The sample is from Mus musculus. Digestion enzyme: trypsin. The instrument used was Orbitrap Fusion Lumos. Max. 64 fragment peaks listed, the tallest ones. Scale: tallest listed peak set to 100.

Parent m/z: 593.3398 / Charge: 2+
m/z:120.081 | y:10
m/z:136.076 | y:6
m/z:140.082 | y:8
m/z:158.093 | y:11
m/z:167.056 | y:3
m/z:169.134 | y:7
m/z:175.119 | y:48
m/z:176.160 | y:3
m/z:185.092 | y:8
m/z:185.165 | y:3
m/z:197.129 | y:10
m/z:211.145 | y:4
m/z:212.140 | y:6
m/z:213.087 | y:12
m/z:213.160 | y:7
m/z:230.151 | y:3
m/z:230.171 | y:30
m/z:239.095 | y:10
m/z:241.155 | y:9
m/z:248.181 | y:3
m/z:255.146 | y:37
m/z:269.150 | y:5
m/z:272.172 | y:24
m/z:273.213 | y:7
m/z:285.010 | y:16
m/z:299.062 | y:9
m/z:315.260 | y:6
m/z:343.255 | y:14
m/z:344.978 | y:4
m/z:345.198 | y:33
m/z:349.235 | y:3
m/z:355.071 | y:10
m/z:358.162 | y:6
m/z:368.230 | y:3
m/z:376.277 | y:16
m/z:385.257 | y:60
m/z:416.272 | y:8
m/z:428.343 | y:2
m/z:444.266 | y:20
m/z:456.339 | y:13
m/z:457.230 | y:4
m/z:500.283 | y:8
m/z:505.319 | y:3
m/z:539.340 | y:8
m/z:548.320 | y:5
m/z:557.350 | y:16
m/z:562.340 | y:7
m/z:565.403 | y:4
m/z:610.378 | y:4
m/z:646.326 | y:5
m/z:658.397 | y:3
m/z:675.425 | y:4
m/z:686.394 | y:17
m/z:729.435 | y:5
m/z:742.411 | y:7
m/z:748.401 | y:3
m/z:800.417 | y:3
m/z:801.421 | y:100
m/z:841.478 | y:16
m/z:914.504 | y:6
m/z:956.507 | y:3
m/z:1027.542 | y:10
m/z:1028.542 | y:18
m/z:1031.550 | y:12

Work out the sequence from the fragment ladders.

The precursor at m/z 593.3398, charge 2+, has a neutral mass of 1184.665 Da.

The y series is read from the C-terminus and starts from water plus a proton (19.018):
y1 175.119: +156.101 = R
y2 272.172: +97.053 = P
y3 385.257: +113.085 = L/I
y4 500.283: +115.026 = D
y6 742.411: +242.128 = a gap consistent with E + L/I
y7 841.478: +99.067 = V
What remains between the final y ion and the whole peptide (MH+)? 344.19 = D with the terminal +229.16

b ladder (N-terminus first), start = proton (1.007):
b1 345.198: +344.191 = D with the terminal +229.16
b2 444.266: +99.068 = V
b3 557.350: +113.084 = L/I
b4 686.394: +129.044 = E
b5 801.421: +115.027 = D
b6 914.504: +113.083 = L/I
Taking water and the last b ion from MH+ leaves 253.16 = a gap consistent with P + R

Sequence matched: [+229.1629]-DVLEDIPR (theoretical mass 1184.660 Da). The mass differences alone cannot distinguish L from I.

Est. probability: 0.99
Fragment annotation:
801.421 b5
385.257 y3
175.119 y1
255.146 y2-NH3
345.198 b1
230.171 whole tag
272.172 y2
444.266 b2
686.394 b4
841.478 y7
557.350 b3
158.093 y1-NH3
416.272 a2
500.283 y4
539.340 b3-H2O
213.160 int. VL
742.411 y6
914.504 b6
358.162 int. LED
211.145 int. IP
457.230 int. VLED
368.230 y3-NH3
658.397 a4
185.165 int. VL-CO